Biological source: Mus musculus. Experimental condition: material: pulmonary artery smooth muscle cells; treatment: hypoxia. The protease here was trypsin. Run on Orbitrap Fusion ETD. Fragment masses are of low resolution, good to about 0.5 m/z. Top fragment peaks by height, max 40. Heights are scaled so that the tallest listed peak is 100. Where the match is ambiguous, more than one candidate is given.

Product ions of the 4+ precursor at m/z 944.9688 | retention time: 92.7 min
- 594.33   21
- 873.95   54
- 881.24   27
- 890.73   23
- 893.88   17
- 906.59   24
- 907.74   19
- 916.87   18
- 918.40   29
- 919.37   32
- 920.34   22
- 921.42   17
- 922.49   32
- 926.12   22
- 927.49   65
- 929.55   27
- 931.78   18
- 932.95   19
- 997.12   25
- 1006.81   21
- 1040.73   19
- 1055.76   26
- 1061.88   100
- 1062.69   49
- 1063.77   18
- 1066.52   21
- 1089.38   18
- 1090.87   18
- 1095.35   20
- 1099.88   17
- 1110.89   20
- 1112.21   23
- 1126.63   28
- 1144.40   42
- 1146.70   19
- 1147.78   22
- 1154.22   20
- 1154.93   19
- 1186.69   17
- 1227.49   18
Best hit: FAVYLPPQAESGKC(+57.02)PALYWLSGLTC(+57.02)TEQNFISK as its M+1 isotope 75%
Measured neutral mass: 3775.846 Da (M+1 peak)
Interpreted peaks:
| m/z | ion |
|---|---|
| 594.33 | b5 |
| 906.59 | b17-H2O++ |
| 997.12 | b18++ or y26+++ |
| 1061.88 | y28+++ |
| 1066.52 | y18++ |
| 1126.63 | y9 |
| 1146.70 | b20++ |
| 1227.49 | y10 |